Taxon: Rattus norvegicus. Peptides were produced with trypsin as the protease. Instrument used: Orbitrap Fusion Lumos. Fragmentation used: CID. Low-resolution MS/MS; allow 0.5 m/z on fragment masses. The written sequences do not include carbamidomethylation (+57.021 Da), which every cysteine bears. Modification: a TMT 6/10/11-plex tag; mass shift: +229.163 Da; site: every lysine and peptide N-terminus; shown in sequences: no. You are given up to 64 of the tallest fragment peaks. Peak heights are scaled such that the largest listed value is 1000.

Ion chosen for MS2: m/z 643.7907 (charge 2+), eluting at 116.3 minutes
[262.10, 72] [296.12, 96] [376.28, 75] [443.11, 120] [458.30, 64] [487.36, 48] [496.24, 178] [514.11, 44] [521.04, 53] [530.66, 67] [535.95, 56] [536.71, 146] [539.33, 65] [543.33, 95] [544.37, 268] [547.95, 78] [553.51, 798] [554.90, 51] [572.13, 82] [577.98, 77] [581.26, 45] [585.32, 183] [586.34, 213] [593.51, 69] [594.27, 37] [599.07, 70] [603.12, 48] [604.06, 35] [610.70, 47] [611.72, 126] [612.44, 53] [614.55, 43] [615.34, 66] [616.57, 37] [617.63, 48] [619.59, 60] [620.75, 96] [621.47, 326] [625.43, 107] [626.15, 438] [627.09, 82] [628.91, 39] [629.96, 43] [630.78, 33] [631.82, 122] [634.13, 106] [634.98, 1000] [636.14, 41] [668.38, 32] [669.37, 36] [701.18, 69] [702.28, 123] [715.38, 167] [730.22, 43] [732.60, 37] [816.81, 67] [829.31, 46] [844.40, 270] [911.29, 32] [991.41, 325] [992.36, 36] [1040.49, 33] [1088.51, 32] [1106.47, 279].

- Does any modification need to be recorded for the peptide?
  Yes, report oxidation on M6.

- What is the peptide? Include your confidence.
  DLQEEM[+15.9949]NY
ID confidence: very strong, 99%

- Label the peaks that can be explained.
  296.12 y2, 443.11 y3, 572.13 y4, 701.18 y5, 829.31 y6, 458.30 b2, 586.34 b3, 715.38 b4, 844.40 b5, 991.41 b6, 1088.51 b7-NH3, 634.98 precursor-H2O^2, 992.36 b6 isotope

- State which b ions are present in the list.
  b2, b3, b4, b5 and b6.

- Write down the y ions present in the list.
  y2, y3, y4, y5 and y6.